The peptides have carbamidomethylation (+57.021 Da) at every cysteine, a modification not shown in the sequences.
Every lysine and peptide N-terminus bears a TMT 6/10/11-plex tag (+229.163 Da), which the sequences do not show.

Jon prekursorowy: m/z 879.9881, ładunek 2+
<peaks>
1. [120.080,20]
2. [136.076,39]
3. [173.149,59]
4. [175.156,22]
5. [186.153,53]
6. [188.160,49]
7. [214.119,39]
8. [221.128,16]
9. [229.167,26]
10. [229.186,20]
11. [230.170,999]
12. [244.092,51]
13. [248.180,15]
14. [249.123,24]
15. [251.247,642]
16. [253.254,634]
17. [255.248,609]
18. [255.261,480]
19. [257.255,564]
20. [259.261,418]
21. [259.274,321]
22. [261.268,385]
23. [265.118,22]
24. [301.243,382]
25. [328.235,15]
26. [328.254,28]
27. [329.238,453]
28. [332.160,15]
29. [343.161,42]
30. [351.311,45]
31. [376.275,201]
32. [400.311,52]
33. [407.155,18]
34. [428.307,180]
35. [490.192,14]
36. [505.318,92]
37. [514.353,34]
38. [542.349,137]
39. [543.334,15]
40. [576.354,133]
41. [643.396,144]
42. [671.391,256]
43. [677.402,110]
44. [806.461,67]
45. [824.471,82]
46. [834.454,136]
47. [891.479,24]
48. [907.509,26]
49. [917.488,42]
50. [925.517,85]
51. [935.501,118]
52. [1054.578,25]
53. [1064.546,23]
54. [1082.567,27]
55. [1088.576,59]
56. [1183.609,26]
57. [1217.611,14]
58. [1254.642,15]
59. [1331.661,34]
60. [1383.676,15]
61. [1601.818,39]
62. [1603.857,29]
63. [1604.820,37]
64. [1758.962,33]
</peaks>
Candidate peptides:
- VVNEYTFTAEK: 99%
Formula: C75[13C]8H129N15[15N]2O24; Calculated mass: 1757.9605 Da; Precursor error: +0.6 ppm; Matched intensity: 46%; Backbone bonds with an ion: 10 of 10; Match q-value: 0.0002; Protein's organism: Mytilus galloprovincialis; Measured neutral mass: 1757.962 Da; Order not fixed by the main ion series: none
Fragment matches:
  120.080 Imm-F
  136.076 Imm-Y
  230.170 tag ion
  301.243 a1
  329.238 b1
  343.161 internal VNE
  376.275 y1
  400.311 a2
  407.155 internal NEY
  428.307 b2
  505.318 y2
  514.353 a3
  542.349 b3
  576.354 y3
  643.396 a4
  671.391 b4
  677.402 y4
  806.461 y5-18
  824.471 y5
  834.454 b5
  907.509 y6-18
  917.488 b6-18
  925.517 y6
  935.501 b6
  1054.578 a7
  1082.567 b7
  1088.576 y7
  1183.609 b8
  1217.611 y8
  1331.661 y9
  1758.962 precursor

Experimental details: Sample species: Mytilus galloprovincialis. Conditions of this sample: material: oocytes; multiplexed conditions: seawater control, DMSO 1.5 M, ethylene glycol 1.5 M, each cryoprotectant with flash freezing or monitored slow freezing; fraction: 5. enzyme=trypsin. Instrument = LTQ Orbitrap Elite.